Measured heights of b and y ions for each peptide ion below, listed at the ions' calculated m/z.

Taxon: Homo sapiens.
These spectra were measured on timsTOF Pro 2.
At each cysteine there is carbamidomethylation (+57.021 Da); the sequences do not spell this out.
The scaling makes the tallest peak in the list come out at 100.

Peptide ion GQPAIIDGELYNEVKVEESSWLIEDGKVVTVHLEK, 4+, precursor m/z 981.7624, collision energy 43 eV
- 283.140 / 78 <b_3>
- 354.177 / 100 <b_4>
- 389.239 / 6 <y_3>
- 413.245 / 38 <y_7++>
- 467.261 / 60 <b_5>
- 526.298 / 79 <y_4>
- 555.338 / 63 <y_10++>
- 580.345 / 81 <b_6>
- 612.851 / 64 <y_11++>
- 625.367 / 29 <y_5>
- 677.372 / 33 <y_12++>
- 695.372 / 47 <b_7>
- 752.394 / 49 <b_8>
- 790.456 / 58 <y_14++>
- 863.954 / 53 <b_16++>
- 924.551 / 44 <y_8>
- 927.012 / 72 <y_16++>
- 1035.049 / 63 <y_18++>
- 1213.152 / 13 <y_21++>
- 1224.695 / 15 <y_11>
- 1353.737 / 5 <y_12>
- 1400.669 / 45 <b_13>
- 1465.761 / 37 <y_25++>
- 1672.849 / 19 <y_29++>

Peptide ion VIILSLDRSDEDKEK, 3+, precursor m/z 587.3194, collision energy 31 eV
- 276.155 / 14 <y_2>
- 326.244 / 11 <b_3>
- 404.250 / 20 <y_3>
- 439.328 / 19 <b_4>
- 503.744 / 11 <y_8++>
- 519.277 / 19 <y_4>
- 526.360 / 11 <b_5>
- 561.257 / 13 <y_9++>
- 617.799 / 14 <y_10++>
- 648.320 / 10 <y_5>
- 661.315 / 18 <y_11++>
- 717.857 / 100 <y_12++>
- 763.347 / 15 <y_6>
- 774.399 / 48 <y_13++>
- 830.941 / 19 <y_14++>
- 850.379 / 9 <y_7>
- 1006.480 / 4 <y_8>
- 1121.507 / 9 <y_9>
- 1234.591 / 10 <y_10>
- 1321.623 / 9 <y_11>

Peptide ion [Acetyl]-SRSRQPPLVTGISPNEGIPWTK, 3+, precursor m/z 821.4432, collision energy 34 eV
- 248.160 / 47 <y_2>
- 434.240 / 97 <y_3>
- 531.293 / 98 <y_4>
- 532.304 / 52 <b_9++>
- 611.339 / 100 <b_11++>
- 657.343 / 88 <b_5>
- 667.881 / 88 <b_12++>
- 711.397 / 97 <b_13++>
- 806.441 / 8 <y_15++>
- 909.977 / 94 <b_17++>
- 944.484 / 72 <y_8>
- 966.518 / 54 <b_18++>
- 967.523 / 80 <y_18++>
- 1041.536 / 48 <y_9>
- 1063.601 / 44 <b_9>
- 1108.085 / 89 <b_20++>

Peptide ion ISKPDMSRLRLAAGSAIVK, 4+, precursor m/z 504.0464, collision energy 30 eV
- 246.181 / 67 <y_2>
- 574.356 / 42 <y_6>
- 645.393 / 26 <y_7>
- 649.374 / 100 <b_11++>
- 720.411 / 61 <b_13++>
- 736.940 / 64 <y_14++>
- 794.454 / 69 <y_15++>
- 827.956 / 74 <b_16++>

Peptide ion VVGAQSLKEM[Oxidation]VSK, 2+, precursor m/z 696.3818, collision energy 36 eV
- 256.166 / 100 <b_3>
- 480.249 / 56 <y_4>
- 609.291 / 68 <y_5>
- 655.377 / 60 <b_7>
- 737.386 / 26 <y_6>
- 850.470 / 35 <y_7>
- 912.515 / 21 <b_9>
- 937.502 / 79 <y_8>
- 1065.561 / 26 <y_9>
- 1193.620 / 58 <y_11>